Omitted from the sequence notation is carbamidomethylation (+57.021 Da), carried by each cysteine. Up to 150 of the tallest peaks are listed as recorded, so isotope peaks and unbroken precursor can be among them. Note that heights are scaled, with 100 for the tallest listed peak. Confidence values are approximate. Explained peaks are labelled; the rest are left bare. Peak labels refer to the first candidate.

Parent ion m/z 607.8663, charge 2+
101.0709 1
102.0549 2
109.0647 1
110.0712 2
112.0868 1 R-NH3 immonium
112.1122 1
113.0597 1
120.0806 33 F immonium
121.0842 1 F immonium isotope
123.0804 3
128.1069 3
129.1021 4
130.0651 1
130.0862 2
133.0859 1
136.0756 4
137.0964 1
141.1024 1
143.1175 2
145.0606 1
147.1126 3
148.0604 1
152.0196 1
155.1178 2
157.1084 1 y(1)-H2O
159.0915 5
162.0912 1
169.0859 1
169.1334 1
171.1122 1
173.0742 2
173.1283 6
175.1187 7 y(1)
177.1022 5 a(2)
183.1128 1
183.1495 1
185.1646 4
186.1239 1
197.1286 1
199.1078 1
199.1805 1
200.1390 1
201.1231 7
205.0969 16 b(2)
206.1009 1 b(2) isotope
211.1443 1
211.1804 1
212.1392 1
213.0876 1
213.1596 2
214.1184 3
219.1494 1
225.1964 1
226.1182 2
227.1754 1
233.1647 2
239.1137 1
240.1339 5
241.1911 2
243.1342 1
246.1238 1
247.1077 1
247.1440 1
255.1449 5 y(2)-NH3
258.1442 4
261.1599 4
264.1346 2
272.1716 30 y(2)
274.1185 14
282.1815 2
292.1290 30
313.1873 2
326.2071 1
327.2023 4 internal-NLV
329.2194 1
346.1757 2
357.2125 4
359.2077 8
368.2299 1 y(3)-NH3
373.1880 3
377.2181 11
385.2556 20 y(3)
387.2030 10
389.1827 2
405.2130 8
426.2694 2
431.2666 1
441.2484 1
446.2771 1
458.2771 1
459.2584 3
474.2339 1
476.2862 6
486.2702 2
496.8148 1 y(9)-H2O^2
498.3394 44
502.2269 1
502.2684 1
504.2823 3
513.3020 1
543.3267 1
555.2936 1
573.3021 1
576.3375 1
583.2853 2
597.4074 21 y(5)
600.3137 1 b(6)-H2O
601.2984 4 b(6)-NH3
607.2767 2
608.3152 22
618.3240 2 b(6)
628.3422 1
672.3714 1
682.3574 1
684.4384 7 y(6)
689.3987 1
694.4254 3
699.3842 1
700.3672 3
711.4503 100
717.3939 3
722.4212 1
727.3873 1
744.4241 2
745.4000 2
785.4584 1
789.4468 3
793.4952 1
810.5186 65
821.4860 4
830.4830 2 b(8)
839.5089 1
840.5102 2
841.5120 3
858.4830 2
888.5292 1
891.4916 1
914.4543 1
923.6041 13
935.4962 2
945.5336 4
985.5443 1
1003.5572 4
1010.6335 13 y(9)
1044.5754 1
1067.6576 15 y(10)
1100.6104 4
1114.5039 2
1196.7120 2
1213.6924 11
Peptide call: FGNLVSLVIPR [0.70]; or FGNLVSVLIPR [0.25]
Observed mass: 1213.718 Da

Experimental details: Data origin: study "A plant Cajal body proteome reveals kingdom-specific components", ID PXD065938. Organism: Nicotiana benthamiana. Experimental condition: material: leaf nuclear fractions and isolated Cajal bodies; extract: fluorescence-activated sorted nuclei and particles, crosslink reversed; method: label-free, Orbitrap Exploris 480, top20 HCD; pooled peak list. Cleavage enzyme: trypsin. These are deconvoluted peaks, so an ion of higher charge, the precursor included, can appear at its 1+ m/z.